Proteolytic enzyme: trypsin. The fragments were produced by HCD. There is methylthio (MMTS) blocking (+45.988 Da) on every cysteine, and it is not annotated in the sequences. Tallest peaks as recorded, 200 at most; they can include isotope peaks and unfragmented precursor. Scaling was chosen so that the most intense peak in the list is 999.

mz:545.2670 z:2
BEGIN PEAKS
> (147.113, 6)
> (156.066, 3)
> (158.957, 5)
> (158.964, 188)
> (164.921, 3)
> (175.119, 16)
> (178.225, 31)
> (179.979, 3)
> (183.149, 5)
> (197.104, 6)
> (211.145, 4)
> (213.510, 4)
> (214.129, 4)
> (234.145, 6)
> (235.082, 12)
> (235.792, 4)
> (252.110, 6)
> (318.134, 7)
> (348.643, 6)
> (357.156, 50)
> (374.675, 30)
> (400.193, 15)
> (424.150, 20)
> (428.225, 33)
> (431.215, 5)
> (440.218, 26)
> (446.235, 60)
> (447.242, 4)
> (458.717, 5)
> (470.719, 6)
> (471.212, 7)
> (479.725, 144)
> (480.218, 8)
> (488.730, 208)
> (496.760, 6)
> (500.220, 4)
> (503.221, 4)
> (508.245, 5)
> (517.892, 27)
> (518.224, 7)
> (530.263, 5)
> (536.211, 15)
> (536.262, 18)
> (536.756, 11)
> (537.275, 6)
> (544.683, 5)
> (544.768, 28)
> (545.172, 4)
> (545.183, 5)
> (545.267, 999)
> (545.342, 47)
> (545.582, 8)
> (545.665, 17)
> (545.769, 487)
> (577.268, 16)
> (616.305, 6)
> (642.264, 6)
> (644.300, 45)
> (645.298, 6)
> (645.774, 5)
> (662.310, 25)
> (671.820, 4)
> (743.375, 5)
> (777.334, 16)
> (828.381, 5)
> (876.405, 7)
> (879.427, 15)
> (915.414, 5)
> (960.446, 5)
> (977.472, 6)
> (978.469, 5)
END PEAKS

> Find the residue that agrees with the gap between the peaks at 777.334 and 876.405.
The spacing of 99.071 matches valine (V), whose residue mass is 99.068.

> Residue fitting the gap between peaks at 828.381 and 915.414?
The interval measures 87.033 and matches serine (S), residue mass 87.032.

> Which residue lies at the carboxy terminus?
R (arginine).

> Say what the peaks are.
y1 = 175.119, y4 = 446.235, y6 = 662.310, y7 = 777.334, y8 = 876.405, b2 = 214.129, b4 = 428.225, b6 = 644.300, b8 = 828.381, b9 = 915.414, y9-NH3++ = 508.245, b2-NH3 = 197.104, a6 = 616.305, p-H2O++ = 536.262, p-NH3++ = 536.756, p++ = 545.267, y4 isotope = 447.242, b6 isotope = 645.298

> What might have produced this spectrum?
GRVDSEPSSR
Confidence in the match: 99%

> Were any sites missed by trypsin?
1 in total, after R2.

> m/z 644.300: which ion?
The peak at m/z 644.300 is assigned to b6, which represents the first 6 residues (GRVDSE), charge 1+.

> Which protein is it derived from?
PHD and RING finger domain-containing protein 1 (Phrf1, A6H619), residues 727 to 736.

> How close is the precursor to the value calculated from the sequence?
The calculated m/z comes out at 545.2678, for an error of -1.5 ppm.